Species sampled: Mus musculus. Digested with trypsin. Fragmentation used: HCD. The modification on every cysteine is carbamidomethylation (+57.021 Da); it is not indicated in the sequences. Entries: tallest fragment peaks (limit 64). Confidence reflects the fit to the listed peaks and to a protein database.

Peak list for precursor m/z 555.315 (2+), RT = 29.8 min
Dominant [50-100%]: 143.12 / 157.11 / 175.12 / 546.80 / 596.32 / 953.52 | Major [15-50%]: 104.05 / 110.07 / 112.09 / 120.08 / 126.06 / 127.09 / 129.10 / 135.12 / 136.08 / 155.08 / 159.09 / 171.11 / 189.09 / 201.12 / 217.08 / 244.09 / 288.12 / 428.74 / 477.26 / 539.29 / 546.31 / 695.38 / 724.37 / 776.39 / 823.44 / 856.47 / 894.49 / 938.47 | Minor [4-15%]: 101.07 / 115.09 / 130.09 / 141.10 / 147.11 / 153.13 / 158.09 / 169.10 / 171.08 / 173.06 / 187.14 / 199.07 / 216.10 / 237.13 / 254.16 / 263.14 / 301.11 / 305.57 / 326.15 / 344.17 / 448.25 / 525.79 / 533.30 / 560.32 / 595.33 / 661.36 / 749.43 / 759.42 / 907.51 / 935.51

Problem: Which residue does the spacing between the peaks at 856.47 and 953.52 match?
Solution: The observed gap, 97.05, agrees with the residue mass of proline (P), 97.05.

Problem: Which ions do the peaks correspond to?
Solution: 175.12 = y1 +R; 759.42 = y6; 856.47 = y7 +P; 428.74 = y7^2; 953.52 = y8 +P; 477.26 = y8^2; 254.16 = b2 +RP; 749.43 = b7; 935.51 = b8 +W; 157.11 = y1-H2O; 158.09 = y1-NH3; 344.17 = y2-NH3; 237.13 = b2-NH3; 907.51 = a8; 546.31 = precursor-H2O^2; 546.80 = precursor-NH3^2; 112.09 = imm. R-NH3; 159.09 = imm. W

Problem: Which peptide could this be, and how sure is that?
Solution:
1. RPPPTVTWR (99%)

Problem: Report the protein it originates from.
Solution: Titin (Ttn, A2ASS6), residues 29087 to 29095.